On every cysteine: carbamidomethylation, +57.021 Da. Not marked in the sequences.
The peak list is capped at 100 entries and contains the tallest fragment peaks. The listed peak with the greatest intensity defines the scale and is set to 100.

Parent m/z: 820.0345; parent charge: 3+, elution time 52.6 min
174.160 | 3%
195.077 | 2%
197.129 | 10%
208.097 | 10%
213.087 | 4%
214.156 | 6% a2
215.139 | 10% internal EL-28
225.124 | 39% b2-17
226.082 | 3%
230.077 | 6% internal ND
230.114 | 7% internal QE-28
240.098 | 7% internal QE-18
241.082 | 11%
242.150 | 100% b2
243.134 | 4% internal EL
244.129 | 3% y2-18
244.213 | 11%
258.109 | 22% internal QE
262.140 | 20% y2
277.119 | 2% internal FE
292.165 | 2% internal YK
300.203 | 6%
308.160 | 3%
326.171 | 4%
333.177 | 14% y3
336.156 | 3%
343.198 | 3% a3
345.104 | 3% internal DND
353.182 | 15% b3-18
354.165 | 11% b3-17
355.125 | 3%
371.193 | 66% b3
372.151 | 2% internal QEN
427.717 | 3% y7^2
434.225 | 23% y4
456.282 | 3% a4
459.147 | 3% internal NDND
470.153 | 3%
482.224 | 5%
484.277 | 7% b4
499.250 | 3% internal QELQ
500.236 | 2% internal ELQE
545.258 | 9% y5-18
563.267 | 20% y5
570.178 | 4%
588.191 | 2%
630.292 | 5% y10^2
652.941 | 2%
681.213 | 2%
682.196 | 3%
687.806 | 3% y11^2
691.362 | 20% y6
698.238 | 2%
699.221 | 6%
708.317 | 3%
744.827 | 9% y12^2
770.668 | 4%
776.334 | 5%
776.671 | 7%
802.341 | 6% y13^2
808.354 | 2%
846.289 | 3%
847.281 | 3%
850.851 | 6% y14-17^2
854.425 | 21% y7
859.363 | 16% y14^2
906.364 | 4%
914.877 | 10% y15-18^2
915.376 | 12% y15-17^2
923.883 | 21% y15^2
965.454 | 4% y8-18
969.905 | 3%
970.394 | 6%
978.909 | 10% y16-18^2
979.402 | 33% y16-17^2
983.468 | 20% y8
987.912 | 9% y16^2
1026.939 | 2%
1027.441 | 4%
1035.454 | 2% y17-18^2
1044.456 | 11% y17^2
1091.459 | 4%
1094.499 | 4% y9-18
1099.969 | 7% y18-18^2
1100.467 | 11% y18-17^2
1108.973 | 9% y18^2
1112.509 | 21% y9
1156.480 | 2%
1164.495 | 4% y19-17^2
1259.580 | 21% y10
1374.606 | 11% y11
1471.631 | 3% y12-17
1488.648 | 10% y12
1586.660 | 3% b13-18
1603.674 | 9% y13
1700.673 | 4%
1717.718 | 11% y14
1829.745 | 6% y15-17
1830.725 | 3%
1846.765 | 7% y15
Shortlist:
1. LQELQENDNDFEEYKETADK, probability 99%
Modified residues: none; Chemical formula: C104H156N26O43; Calculated monoisotopic mass: 2457.0820 Da; Matched intensity: 82%; Bond coverage: 17 of 19; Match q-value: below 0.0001; From protein: Myosin heavy chain (EHI_110180, C4LU72); Position in protein: 1948-1967; Protein's organism: Entamoeba histolytica; Precursor neutral mass: 2457.082 Da

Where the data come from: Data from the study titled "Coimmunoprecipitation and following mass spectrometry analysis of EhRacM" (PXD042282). The sample derives from Entamoeba histolytica HM-1:IMSS. Experimental condition: strain: HM-1:IMSS; material: trophozoites; genotype: empty vector (pEhEx-HA mock); treatment: DSP crosslinking; medium: BIS medium; extract: anti-HA co-immunoprecipitation eluate. enzyme=trypsin. The instrument used was Orbitrap Fusion Lumos.